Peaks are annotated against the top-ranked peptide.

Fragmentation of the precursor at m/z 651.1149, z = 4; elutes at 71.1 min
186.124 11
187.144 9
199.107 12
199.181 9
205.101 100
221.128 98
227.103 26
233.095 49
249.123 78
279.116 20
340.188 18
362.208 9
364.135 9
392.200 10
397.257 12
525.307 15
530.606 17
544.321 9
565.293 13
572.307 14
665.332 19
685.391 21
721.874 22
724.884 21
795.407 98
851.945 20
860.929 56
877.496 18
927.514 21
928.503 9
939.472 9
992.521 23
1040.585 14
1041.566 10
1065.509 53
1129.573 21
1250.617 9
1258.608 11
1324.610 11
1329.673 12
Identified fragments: 724.884 = y13^2, 572.307 = b5, 685.391 = b6 +I, 927.514 = b8 +LE, 1040.585 = b9 +L
Proposed sequence: KVSQEILELLNTTTAKEQSIVEK (0.60)
Observed mass: 2600.430 Da
Probably co-isolated: TMMFLAEHDYGLFHLK, 3+, precursor 651.65. Ions: 233.095 = b2, 364.135 = b3, 397.257 = y3, 544.321 = y4, 877.496 = y7, 992.521 = y8, 1129.573 = y9

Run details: Taxon: Mus musculus. Sample details: material: nuclear extract; extract: GFP-trap immunoprecipitate. Protease used: trypsin. The mass spectrometer used was Q Exactive HF-X, with HCD as the fragmentation method.